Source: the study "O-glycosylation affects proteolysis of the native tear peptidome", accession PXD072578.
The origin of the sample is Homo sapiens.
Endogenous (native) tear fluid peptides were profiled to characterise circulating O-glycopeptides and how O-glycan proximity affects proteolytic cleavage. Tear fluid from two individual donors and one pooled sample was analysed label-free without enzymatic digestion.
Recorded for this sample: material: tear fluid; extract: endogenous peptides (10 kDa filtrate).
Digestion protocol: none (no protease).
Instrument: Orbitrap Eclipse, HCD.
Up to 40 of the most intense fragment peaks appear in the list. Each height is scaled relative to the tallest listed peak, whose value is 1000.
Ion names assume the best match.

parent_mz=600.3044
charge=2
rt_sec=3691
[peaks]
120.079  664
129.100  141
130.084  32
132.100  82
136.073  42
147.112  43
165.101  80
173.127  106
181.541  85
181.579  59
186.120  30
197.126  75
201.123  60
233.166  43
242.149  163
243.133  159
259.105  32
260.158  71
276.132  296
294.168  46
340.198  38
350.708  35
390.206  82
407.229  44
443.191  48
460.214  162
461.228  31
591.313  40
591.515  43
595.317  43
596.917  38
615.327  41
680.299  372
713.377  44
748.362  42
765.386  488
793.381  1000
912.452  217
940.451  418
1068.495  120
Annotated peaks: y1 at 132.10; y2 at 260.16; y3 at 407.23; b4 at 460.21; b6 at 680.30; b7 at 793.38; b8 at 940.45; b9 at 1068.50; y2-H2O at 242.15; y2-NH3 at 243.13; y3-NH3 at 390.21; b4-NH3 at 443.19; a7 at 765.39; a8 at 912.45; internal FQ at 276.13; imm. F at 120.08; imm. Y at 136.07
Sequence: RSTDYGIFQI
Match probability: 99%
Mods: none
Chemical formula: C54H82N14O17
Calculated mass: 1198.5982 Da
Matched intensity: 78%
Cleavages seen: 5 of 9
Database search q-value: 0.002
Protein: Lysozyme C (LYZ, P61626)
Position in protein: 68-77
Neutral mass: 1198.594 Da
Order not fixed by the main ion series: R1-D4, Y5-G6